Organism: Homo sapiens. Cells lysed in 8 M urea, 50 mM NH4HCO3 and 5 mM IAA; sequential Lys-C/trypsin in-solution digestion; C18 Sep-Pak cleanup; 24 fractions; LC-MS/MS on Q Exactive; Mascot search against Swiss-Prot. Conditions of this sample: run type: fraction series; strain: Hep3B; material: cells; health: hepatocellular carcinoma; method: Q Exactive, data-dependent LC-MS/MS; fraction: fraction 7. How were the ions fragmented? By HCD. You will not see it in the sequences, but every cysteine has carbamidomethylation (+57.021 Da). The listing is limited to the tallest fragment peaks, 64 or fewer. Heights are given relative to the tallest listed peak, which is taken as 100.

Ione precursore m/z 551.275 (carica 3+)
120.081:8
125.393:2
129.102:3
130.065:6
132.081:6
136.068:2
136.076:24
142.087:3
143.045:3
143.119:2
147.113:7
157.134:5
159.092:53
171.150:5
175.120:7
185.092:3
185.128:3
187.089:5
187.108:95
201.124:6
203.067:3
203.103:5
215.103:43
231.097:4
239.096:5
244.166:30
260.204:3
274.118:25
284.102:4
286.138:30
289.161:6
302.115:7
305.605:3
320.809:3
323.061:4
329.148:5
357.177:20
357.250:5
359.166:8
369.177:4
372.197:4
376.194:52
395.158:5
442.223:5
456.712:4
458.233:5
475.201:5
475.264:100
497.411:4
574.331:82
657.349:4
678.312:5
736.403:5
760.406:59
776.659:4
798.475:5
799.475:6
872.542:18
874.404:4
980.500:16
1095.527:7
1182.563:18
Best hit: DVAALSDGYWVVSNR
P(correct): 0.99
Runners-up: none in contention
Molecular formula: C73H110N20O24
Backbone bonds with an ion: 12 of 14
Protein: Tripeptidyl-peptidase 1 (TPP1, O14773)
Species: Homo sapiens
Precursor neutral mass: 1650.803 Da
Peak identities: 136.08 [Imm-Y]; 157.13 [internal AL-CO]; 159.09 [Imm-W]; 175.12 [y1]; 185.13 [internal AL]; 187.11 [a2]; 201.12 [internal LS]; 203.07 [internal SD]; 215.10 [b2]; 286.14 [b3]; 289.16 [y2]; 357.18 [b4]; 359.17 [y3-NH3]; 372.20 [y6-NH3++]; 376.19 [y3]; 458.23 [y4-NH3]; 475.26 [y4]; 574.33 [y5]; 760.41 [y6]; 874.40 [b9-H2O]; 980.50 [y8]; 1095.53 [y9]; 1182.56 [y10]